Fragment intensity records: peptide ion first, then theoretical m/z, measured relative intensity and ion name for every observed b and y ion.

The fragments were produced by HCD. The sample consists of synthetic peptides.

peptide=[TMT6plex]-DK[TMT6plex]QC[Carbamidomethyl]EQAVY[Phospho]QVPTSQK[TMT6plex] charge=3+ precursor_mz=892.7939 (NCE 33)
(345.197,7) b1
(376.276,8) y1
(395.237,15) y5++
(415.760,2) b3++
(444.771,2) y6++
(495.776,2) b4++
(504.334,5) y2
(560.297,8) b5++
(591.366,10) y3
(624.326,21) b6++
(659.845,36) b7++
(692.414,7) y4
(709.379,33) b8++
(789.467,100) y5
(830.514,1) b3
(830.894,25) b9++
(888.535,10) y6
(894.923,41) b10++
(944.457,22) b11++
(1016.594,4) y7
(1119.587,2) b5
(1247.645,3) b6
(1259.623,5) y8
(1318.683,3) b7
(1358.692,1) y9
(1417.751,2) b8
(1887.908,1) b11

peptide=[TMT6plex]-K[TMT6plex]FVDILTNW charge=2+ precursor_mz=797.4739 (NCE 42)
(205.097,2) y1
(319.140,2) y2
(474.800,100) b4++
(531.342,15) b5++
(587.428,6) b1
(587.884,9) b6++
(638.407,2) b7++
(695.429,1) b8++
(734.497,4) b2
(833.565,2) b3
(948.592,29) b4
(1061.676,6) b5
(1174.760,2) b6

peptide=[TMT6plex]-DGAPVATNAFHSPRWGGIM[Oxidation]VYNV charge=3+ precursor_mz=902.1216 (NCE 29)
(232.129,48) y2
(345.197,22) b1
(395.193,24) y3
(402.219,7) b2
(473.256,46) b3
(494.261,7) y4
(655.838,100) b11++
(669.377,48) b5
(699.354,96) b12++
(740.414,50) b6
(766.377,20) y13++
(825.931,22) b14++
(841.462,26) b7
(875.430,24) y15++
(918.971,11) b15++
(947.482,15) b16++
(955.505,20) b8
(975.992,20) b17++
(1026.542,50) b9
(1032.534,50) b18++
(1106.052,48) b19++
(1155.586,30) b20++
(1173.610,67) b10
(1237.118,20) b21++
(1307.656,26) y11
(1394.688,26) y12
(1531.747,11) y13

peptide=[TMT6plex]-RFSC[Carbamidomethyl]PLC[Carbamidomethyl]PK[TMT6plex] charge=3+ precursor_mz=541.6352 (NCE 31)
(193.639,2) b1++
(237.168,17) y2++
(267.173,1) b2++
(310.690,4) b3++
(317.183,9) y3++
(376.276,20) y1
(386.271,1) b1
(390.705,17) b4++
(422.252,5) y5++
(439.231,20) b5++
(473.328,100) y2
(495.773,42) b6++
(575.789,56) b7++
(620.372,2) b3
(624.315,1) b8++
(633.359,39) y3
(746.443,5) y4
(780.402,4) b4
(843.496,10) y5
(990.539,8) b6
(1150.570,4) b7

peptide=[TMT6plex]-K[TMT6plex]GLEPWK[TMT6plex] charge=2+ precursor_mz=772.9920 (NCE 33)
(376.276,78) y1
(443.792,8) b4++
(492.318,5) b5++
(562.355,5) y2
(585.358,5) b6++
(587.428,37) b1
(644.450,10) b2
(659.408,100) y3
(757.534,20) b3
(788.450,12) y4
(886.576,80) b4
(901.534,3) y5
(958.556,27) y6
(983.629,4) b5
(1169.708,7) b6

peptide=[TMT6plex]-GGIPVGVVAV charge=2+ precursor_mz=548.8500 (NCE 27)
(118.086,4) y1
(189.123,20) y2
(288.192,10) y3
(457.297,15) b3
(640.403,2) y7
(653.418,13) b5
(710.440,90) b6
(809.508,100) b7
(810.508,29) y9
(908.577,18) b8
(979.614,2) b9